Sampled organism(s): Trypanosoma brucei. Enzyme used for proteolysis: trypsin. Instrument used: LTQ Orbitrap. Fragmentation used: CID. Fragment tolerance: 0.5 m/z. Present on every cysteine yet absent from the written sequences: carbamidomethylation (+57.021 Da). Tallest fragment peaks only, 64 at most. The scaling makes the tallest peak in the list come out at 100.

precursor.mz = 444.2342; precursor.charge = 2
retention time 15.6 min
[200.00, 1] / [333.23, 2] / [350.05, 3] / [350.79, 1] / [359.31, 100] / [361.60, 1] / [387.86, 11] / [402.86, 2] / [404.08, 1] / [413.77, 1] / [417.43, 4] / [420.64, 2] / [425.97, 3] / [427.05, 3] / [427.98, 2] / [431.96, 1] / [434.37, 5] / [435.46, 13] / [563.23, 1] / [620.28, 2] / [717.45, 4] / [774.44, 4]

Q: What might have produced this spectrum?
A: {"LGPGETSAR": "confident, 99%"}

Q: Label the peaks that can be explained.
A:
y3: 333.23
y7^2: 359.31
y8^2: 387.86
y4-NH3: 417.43
y4: 434.37
p-H2O^2: 435.46
y6: 620.28
y7: 717.45
y8: 774.44